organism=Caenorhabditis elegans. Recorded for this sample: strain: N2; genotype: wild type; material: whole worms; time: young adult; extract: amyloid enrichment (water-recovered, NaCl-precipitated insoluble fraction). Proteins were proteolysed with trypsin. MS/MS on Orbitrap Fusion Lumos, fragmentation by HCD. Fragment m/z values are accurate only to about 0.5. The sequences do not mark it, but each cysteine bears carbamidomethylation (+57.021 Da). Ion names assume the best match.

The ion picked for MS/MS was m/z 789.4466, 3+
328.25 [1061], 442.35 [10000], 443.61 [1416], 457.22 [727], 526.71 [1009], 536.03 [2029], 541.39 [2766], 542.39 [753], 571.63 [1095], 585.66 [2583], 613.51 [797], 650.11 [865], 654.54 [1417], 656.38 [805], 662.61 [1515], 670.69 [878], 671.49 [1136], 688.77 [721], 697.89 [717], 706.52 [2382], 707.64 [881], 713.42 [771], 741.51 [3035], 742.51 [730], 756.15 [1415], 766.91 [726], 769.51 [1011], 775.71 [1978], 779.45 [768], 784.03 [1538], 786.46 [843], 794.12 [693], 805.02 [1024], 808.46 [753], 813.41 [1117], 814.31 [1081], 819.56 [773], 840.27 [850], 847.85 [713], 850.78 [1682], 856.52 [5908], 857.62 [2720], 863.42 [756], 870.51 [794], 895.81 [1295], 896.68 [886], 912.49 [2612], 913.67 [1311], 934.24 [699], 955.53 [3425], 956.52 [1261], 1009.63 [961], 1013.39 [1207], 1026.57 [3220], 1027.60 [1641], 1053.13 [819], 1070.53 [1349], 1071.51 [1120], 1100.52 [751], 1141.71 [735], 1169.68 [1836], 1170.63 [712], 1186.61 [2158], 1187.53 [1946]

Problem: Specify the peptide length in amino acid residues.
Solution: It has 22 residues.

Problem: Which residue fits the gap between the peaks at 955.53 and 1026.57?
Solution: The residue matching the gap of 71.04 is alanine (A), residue mass 71.04.

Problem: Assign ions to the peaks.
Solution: 442.35 = y4, 541.39 = y5 +V, 654.54 = y6 +L, 741.51 = y7 +S, 856.52 = y8 +D, 955.53 = y9 +V, 1026.57 = y10 +A, 912.49 = b8, 1070.53 = b10 +TG, 536.03 = b10++, 1169.68 = b11 +V, 585.66 = b11++, 706.52 = b13++ +K[Carbamyl]A, 756.15 = b14++ +V, 1009.63 = y10-NH3, 813.41 = b7 or b15++, 542.39 = y5 isotope, 742.51 = y7 isotope, 857.62 = y8 isotope, 956.52 = y9 isotope, 1027.60 = y10 isotope, 1071.51 = b10 isotope, 1170.63 = b11 isotope

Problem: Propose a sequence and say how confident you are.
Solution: {"LSVREPMVTGVK[Carbamyl]AVDSLVPIGR": 0.90}

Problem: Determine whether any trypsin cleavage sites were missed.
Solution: The number of missed sites is 1: after R4.